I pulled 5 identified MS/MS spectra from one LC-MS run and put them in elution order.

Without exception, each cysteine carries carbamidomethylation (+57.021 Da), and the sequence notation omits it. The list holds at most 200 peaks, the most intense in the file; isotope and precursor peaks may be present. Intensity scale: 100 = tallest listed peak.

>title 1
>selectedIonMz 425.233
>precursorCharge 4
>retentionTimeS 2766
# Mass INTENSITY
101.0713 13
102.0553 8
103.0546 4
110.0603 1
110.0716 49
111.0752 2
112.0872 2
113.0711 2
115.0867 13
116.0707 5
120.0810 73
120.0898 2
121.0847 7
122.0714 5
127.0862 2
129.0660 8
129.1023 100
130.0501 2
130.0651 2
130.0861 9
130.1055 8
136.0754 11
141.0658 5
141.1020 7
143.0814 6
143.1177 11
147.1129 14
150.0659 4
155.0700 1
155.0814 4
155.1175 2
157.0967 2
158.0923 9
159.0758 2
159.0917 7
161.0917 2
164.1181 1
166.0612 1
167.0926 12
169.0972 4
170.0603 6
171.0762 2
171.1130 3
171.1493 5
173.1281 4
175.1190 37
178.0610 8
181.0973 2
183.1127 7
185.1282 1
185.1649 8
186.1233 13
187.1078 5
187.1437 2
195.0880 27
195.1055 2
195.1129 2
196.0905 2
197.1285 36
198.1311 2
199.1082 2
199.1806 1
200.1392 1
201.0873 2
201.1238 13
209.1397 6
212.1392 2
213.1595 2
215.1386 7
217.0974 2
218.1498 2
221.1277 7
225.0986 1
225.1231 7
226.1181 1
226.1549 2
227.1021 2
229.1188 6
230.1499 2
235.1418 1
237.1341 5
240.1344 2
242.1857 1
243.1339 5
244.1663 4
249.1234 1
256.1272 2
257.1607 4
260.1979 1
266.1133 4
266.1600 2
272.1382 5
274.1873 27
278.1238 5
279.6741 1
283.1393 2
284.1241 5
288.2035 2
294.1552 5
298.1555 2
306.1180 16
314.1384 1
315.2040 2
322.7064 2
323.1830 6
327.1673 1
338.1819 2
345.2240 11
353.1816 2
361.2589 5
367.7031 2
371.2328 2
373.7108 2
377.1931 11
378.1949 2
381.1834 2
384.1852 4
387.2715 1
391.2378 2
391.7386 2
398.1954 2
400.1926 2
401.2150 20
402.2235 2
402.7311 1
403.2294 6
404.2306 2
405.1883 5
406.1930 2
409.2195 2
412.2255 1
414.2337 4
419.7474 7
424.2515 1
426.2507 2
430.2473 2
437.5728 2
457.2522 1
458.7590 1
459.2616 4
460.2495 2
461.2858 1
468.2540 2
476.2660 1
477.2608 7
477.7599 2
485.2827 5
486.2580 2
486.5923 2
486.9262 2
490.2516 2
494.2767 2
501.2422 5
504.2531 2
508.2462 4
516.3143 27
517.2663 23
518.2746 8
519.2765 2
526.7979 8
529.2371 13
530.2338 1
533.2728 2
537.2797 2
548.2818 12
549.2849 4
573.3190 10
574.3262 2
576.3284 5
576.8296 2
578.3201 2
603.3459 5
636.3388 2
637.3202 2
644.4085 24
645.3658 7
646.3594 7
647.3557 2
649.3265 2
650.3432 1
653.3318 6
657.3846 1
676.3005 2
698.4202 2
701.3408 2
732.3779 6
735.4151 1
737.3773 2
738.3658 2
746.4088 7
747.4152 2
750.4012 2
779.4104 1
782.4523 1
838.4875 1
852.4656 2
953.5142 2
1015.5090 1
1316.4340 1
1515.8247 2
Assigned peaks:
mz,ion
175.1190,y1
274.1873,y2
403.2294,y3
516.3143,y4
644.4085,y5
322.7064,y5²⁺
391.2378,y6²⁺
838.4875,y7
419.7474,y7²⁺
953.5142,y8
477.2608,y8²⁺
526.7979,y9²⁺
576.3284,y10²⁺
225.1231,b2
353.1816,b3
158.0923,y1-NH3
257.1607,y2-NH3
468.2540,y8-H2O²⁺
530.2338,b5-NH3
197.1285,a2
294.1552,int GHV
323.1830,int GHK
101.0713,imm Q
102.0553,imm E
110.0716,imm H
112.0872,imm R-NH3
111.0752,imm H+i
198.1311,a2+i
391.7386,y6²⁺+i
404.2306,y3+i
477.7599,y8²⁺+i
576.8296,y10²⁺+i
Potential peptides:
#1 [Gln->pyro-Glu]-QLQGHVVDGHKLEVR 99%
Monoisotopic mass: 1696.9009 Da | Share of listed intensity explained: 27% | Protein: Probable RNA-binding protein 19 (RBM19, Q9Y4C8) | Species: Homo sapiens

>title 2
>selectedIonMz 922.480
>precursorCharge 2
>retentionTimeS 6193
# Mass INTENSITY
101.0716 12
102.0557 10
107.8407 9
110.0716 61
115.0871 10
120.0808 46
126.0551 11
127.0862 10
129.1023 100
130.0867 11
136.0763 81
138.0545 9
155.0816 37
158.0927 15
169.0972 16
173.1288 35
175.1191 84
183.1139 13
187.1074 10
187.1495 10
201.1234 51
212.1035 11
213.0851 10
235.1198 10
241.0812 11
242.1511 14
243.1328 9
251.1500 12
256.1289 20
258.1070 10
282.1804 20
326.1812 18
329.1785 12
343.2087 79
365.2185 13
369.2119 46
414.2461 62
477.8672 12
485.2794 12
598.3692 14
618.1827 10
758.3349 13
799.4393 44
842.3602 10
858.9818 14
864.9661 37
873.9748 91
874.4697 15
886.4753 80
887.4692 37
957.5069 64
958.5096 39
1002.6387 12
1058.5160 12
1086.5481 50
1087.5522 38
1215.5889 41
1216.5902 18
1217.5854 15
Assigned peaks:
mz,ion
175.1191,y1
343.2087,y3
414.2461,y4
485.2794,y5
598.3692,y6
799.4393,y9
886.4753,y10
1086.5481,y12
1215.5889,y13
201.1234,b2
957.5069,b9
158.0927,y1-NH3
326.1812,y3-NH3
183.1139,b2-H2O
282.1804,b3-H2O
369.2119,b4-H2O
173.1288,a2
169.0972,int AP
187.1074,int SV
242.1511,int LQ
258.1070,int QE
101.0716,imm Q
102.0557,imm E
958.5096,b9+i
1087.5522,y12+i
1216.5902,y13+i
1217.5854,y13+2i
Potential peptides:
#1 ISVSLQEEASGGSLAAPAR selected as M+1 85%
#2 other 15%
Monoisotopic mass: 1841.9483 Da | Share of listed intensity explained: 54% | Protein: Patatin-like phospholipase domain-containing protein 6 (PNPLA6, Q8IY17) | Species: Homo sapiens

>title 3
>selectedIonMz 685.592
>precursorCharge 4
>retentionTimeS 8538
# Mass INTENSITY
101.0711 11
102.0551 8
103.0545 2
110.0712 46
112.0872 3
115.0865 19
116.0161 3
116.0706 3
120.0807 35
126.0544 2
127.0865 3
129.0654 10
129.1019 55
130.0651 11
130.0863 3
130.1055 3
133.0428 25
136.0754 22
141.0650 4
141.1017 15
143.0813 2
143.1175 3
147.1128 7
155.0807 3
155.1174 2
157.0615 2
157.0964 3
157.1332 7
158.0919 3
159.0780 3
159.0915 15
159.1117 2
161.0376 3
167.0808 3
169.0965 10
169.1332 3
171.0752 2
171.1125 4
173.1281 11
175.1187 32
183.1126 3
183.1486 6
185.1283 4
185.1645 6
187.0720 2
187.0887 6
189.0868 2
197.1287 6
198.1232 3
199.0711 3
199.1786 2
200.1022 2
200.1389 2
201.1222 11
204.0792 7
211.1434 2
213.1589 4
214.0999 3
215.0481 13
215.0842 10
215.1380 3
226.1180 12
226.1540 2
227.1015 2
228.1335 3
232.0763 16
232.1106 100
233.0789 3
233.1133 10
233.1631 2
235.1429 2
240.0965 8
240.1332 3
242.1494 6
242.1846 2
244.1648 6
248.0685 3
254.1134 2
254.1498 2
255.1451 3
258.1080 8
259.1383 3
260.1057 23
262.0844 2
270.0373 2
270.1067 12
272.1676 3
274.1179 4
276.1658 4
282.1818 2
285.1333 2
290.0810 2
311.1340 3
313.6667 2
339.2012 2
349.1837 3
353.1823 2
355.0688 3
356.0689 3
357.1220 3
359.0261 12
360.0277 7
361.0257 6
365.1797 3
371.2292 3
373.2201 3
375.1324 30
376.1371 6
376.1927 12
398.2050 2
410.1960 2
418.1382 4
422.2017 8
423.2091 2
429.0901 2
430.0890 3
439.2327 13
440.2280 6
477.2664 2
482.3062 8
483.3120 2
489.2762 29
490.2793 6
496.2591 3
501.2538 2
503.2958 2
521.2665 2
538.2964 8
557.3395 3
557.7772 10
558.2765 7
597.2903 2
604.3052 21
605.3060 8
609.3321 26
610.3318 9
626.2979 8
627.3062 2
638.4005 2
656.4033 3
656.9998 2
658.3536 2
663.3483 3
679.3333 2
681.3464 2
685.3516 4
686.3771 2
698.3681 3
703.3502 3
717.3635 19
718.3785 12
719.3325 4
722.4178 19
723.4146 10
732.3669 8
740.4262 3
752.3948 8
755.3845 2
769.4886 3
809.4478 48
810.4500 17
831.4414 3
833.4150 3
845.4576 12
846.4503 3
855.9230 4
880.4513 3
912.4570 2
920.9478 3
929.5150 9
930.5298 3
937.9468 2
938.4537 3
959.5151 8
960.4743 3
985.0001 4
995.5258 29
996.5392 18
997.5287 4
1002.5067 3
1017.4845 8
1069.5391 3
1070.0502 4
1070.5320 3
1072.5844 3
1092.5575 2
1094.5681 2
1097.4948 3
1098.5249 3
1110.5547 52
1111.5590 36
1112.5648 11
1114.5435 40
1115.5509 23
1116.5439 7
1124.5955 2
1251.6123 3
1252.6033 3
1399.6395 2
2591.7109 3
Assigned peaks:
mz,ion
175.1187,y1
376.1927,y3
489.2762,y4
604.3052,y5
732.3669,y6
845.4576,y7
960.4743,y8
1017.4845,y9
1114.5435,y10
557.7772,y10²⁺
1251.6123,y11
626.2979,y11²⁺
855.9230,y15²⁺
1069.5391,y19²⁺
232.0763,b2
158.0919,y1-NH3
204.0792,a2
681.3464,precursor-NH3⁴⁺
270.1067,int PGD
371.2292,int LKE
418.1382,int CEQ
101.0711,imm Q
102.0551,imm E
110.0712,imm H
112.0872,imm R-NH3
120.0807,imm F
133.0428,imm C(cam)
233.0789,b2+i
490.2793,y4+i
558.2765,y10²⁺+i
605.3060,y5+i
1070.0502,y19²⁺+i
1115.5509,y10+i
Potential peptides:
#1 ACEQIGLKEAQLFHPGDLQDLSNR 99%
Monoisotopic mass: 2738.3446 Da | Share of listed intensity explained: 27% | Protein: LIM domain only protein 7 (LMO7, Q8WWI1) | Species: Homo sapiens

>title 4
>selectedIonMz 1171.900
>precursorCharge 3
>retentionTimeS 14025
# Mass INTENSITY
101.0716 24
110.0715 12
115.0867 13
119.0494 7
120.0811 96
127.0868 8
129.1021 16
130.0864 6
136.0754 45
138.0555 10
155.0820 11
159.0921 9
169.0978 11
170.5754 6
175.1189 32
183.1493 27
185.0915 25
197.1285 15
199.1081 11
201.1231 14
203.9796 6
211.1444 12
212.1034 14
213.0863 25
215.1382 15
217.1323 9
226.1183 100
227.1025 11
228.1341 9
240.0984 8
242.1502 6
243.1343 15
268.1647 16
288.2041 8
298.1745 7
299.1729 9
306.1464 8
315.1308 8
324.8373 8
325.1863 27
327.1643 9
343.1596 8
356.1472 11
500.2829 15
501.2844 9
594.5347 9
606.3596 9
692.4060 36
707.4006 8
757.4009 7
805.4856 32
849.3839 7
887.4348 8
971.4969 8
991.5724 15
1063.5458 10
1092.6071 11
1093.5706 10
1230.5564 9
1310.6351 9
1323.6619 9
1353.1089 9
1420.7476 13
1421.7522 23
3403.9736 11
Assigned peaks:
mz,ion
175.1189,y1
288.2041,y2
692.4060,y6
805.4856,y7
991.5724,y8
1092.6071,y9
1420.7476,y13
243.1343,b2
215.1382,a2
306.1464,int FSA
101.0716,imm Q
120.0811,imm F
136.0754,imm Y
159.0921,imm W
1421.7522,y13+i
Potential peptides:
#1 ELLYQREDGSFSAFGNYDPSGSTWLSAFVLR selected as M+1 90%
Monoisotopic mass: 3511.6684 Da | Share of listed intensity explained: 37% | Protein: CD109 antigen (CD109, Q6YHK3) | Species: Homo sapiens

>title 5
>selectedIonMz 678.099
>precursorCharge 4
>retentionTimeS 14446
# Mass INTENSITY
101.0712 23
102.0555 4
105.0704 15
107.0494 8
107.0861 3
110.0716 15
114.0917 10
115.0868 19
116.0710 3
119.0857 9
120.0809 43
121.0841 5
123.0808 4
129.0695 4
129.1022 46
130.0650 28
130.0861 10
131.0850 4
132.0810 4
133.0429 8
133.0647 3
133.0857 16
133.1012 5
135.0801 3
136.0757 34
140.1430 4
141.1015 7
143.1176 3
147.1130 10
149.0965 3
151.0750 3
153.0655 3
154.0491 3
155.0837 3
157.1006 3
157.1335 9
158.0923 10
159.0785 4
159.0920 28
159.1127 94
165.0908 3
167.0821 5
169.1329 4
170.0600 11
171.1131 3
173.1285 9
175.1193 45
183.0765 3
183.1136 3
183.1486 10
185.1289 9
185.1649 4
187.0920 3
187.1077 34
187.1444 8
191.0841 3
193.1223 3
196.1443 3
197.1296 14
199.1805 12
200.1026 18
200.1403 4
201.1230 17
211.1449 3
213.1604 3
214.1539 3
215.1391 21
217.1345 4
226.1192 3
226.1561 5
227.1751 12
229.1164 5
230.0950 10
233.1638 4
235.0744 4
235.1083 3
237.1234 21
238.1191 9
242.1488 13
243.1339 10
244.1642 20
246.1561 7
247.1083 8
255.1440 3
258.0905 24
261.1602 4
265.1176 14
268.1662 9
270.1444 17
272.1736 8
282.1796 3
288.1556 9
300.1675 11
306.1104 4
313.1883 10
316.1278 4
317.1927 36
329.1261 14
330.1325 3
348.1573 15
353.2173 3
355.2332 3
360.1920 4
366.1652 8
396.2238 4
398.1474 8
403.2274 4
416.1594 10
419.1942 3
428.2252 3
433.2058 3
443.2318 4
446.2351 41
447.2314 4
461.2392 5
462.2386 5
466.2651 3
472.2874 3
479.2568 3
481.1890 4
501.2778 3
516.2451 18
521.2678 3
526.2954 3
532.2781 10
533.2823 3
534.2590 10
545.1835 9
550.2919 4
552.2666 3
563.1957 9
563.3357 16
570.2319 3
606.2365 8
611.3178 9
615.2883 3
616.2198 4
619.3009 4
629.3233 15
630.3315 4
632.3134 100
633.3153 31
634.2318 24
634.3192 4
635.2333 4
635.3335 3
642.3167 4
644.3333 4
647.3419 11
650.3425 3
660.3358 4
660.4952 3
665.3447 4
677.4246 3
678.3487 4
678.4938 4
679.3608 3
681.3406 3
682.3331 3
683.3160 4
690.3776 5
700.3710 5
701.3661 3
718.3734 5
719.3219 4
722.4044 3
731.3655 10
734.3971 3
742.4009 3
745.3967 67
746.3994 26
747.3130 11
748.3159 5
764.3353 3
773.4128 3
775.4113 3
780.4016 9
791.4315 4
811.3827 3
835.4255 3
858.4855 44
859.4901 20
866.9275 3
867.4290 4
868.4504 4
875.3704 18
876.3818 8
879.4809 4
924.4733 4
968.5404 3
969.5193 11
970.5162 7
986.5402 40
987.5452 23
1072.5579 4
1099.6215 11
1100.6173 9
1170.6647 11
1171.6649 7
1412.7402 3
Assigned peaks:
mz,ion
175.1193,y1
246.1561,y2
317.1927,y3
446.2351,y4
632.3134,y5
745.3967,y6
858.4855,y7
986.5402,y8
1099.6215,y9
1170.6647,y10
866.9275,y15²⁺
187.1077,b2
288.1556,b3
552.2666,b5
665.3447,b6
158.0923,y1-NH3
300.1675,y3-NH3
428.2252,y4-H2O
615.2883,y5-NH3
968.5404,y8-H2O
969.5193,y8-NH3
650.3425,y11-H2O²⁺
270.1444,b3-H2O
433.2058,b4-H2O
534.2590,b5-H2O
647.3419,b6-H2O
718.3734,b7-H2O
159.1127,a2
157.1335,int LA-CO
173.1285,int VT-CO
183.1136,int VT-H2O
183.1486,int LP-CO
185.1289,int LA
187.1444,int TL-CO
197.1296,int TL-H2O
199.1805,int IL-CO
200.1026,int AQ
201.1230,int VT
211.1449,int LP
214.1539,int QL-CO
215.1391,int TL
227.1751,int IL
230.0950,int PC-CO
235.0744,int SM[Oxidation]
237.1234,int TY-CO
242.1488,int QL
247.1083,int TY-H2O
258.0905,int PC
265.1176,int TY
306.1104,int ASM[Oxidation]
313.1883,int LAQ
316.1278,int WE
329.1261,int PCA
348.1573,int TYT-H2O
355.2332,int LQI
366.1652,int TYT
416.1594,int PCAS
419.1942,int SM[Oxidation]AL
563.1957,int PCASM[Oxidation]
634.2318,int PCASM[Oxidation]A
101.0712,imm Q
102.0555,imm E
133.0429,imm C(cam)
136.0757,imm Y
159.0920,imm W
330.1325,int PCA+i
633.3153,y5+i
634.3192,y5+2i
635.2333,int PCASM[Oxidation]A+i
746.3994,y6+i
859.4901,y7+i
867.4290,y15²⁺+i
970.5162,y8-NH3+i
987.5452,y8+i
1100.6173,y9+i
1171.6649,y10+i
Potential peptides:
#1 SVTYTLAQLPCASM[Oxidation]ALQILWEAAR 99%
Monoisotopic mass: 2708.3666 Da | Share of listed intensity explained: 61% | Protein: Prostaglandin E synthase (PTGES, O14684) | Species: Homo sapiens

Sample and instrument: Source organism: Homo sapiens. Proteome profiling of primary human dermal fibroblasts and endothelial cells stimulated with interleukin 1-beta, fractionated into secreted, cytoplasmic and nuclear proteins, to define cell type-specific inflammatory signatures. This dataset holds the nuclear protein fraction of stimulated fibroblasts only. Sample conditions: material: fibroblast cells; treatment: interleukin 1-beta; extract: nuclear protein fraction; method: data-dependent LC-MS/MS, Q Exactive, label-free. Enzyme: trypsin. MS2 fragmentation method: HCD.